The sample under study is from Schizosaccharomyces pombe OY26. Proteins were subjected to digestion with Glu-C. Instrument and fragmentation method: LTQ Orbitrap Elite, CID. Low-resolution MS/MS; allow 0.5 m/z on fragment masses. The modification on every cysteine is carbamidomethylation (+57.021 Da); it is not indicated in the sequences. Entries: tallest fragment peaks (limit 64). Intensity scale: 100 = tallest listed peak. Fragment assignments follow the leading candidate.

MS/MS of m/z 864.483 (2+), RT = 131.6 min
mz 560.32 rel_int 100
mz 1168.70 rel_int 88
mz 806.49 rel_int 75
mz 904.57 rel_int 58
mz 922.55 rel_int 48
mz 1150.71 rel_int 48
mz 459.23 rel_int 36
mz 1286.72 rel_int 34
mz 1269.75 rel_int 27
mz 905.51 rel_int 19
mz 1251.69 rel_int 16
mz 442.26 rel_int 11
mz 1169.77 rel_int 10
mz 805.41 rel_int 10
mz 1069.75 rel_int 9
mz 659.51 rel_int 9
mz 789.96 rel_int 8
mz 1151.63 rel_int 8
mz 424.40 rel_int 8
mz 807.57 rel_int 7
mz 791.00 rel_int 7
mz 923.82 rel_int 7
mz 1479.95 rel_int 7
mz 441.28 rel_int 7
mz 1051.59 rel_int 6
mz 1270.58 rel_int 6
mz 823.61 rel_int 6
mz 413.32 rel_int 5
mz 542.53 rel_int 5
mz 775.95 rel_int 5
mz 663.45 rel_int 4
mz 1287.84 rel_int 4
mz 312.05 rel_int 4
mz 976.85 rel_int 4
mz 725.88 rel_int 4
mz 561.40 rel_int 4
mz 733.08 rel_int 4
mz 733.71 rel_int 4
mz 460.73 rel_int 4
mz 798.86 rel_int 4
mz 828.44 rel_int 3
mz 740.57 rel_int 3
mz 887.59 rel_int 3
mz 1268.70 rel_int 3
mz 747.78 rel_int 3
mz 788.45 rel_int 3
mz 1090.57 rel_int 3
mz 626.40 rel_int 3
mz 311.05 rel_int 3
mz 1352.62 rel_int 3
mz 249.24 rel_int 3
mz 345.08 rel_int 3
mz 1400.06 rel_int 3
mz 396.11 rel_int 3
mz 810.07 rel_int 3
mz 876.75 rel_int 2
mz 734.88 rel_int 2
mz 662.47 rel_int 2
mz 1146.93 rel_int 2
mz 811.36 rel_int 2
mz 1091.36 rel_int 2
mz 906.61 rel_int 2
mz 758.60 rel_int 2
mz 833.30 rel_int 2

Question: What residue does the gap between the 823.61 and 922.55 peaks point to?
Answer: They sit 98.94 apart, and that matches valine (V) (residue mass 99.07).

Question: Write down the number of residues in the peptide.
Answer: It has 16 residues.

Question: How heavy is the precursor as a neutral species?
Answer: Multiplying (m/z − 1.00728) by 2 gives a neutral mass of 1726.951 Da.

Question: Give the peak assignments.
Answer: [(249.24, "y(2)+ +TE"), (459.23, "y(4)+ +PL"), (560.32, "y(5)+ +T"), (659.51, "y(6)+ +V"), (806.49, "y(7)+ +F"), (1090.57, "y(10)+ +NAV"), (1286.72, "y(12)+ +PV"), (442.26, "b(4)+"), (823.61, "b(8)+"), (922.55, "b(9)+ +V"), (1069.75, "b(10)+ +F"), (1168.70, "b(11)+ +V"), (1269.75, "b(12)+ +T"), (1479.95, "b(14)+ +PL"), (441.28, "y(4)-H2O+"), (788.45, "y(7)-H2O+"), (887.59, "y(8)-H2O+"), (1268.70, "y(12)-H2O+"), (424.40, "b(4)-H2O+"), (805.41, "b(8)-H2O+"), (904.57, "b(9)-H2O+"), (1051.59, "b(10)-H2O+"), (1150.71, "b(11)-H2O+"), (1251.69, "b(12)-H2O+"), (561.40, "y(5)+ isotope"), (807.57, "y(7)+ isotope"), (1169.77, "b(11)+ isotope"), (1270.58, "b(12)+ isotope"), (1287.84, "y(12)+ isotope")]

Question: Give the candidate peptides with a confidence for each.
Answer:
  QLSIPVNAVFVTPLTE [99%]

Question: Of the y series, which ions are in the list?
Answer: y2, y4, y5, y6, y7, y10 and y12.

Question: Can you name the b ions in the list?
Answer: b4, b8, b9, b10, b11, b12 and b14.

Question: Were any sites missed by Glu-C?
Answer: There are none.

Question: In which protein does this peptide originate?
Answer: Putative aminopeptidase C13A11.05 (SPAC13A11.05, Q09735), residues 319 to 334.